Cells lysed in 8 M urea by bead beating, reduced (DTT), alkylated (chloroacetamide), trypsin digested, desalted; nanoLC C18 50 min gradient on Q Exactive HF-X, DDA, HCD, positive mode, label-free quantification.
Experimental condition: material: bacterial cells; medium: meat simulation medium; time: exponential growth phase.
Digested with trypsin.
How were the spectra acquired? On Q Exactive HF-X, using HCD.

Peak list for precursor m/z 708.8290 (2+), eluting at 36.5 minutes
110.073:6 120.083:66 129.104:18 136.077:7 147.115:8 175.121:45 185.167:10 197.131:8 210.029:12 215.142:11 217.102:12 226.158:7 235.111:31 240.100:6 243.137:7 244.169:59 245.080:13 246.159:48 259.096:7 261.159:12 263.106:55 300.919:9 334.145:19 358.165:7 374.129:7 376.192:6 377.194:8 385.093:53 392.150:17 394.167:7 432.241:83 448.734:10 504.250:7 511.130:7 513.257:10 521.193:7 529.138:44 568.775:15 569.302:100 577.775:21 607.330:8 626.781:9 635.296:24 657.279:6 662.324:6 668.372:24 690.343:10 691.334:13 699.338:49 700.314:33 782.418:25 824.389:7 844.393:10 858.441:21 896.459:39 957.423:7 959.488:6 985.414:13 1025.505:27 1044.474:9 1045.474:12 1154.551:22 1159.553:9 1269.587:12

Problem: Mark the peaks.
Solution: 110.073 (immonium H) | 120.083 (immonium F) | 175.121 (y1) | 235.111 (a2) | 245.080 (int DE) | 246.159 (y2) | 259.096 (int EE) | 263.106 (b2) | 392.150 (b3) | 432.241 (y3) | 448.734 (y7++) | 504.250 (y8-H2O++) | 513.257 (y8++) | 521.193 (b4) | 568.775 (y9-H2O++) | 569.302 (y4) | 577.775 (y9++) | 626.781 (y10-NH3++) | 635.296 (y10++) | 668.372 (y5) | 700.314 (p-NH3++) | 782.418 (y6) | 896.459 (y7) | 957.423 (a8) | 985.414 (b8) | 1025.505 (y8) | 1154.551 (y9) | 1269.587 (y10)

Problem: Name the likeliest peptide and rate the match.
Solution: FDEENNVHWAR (99%)

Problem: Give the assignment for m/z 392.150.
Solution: At m/z 392.150 the ion is b3, which denotes the first 3 residues (FDE), charge 1+.

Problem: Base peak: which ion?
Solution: What appears at m/z 569.302 is y4, namely the last 4 residues (HWAR), charge 1+.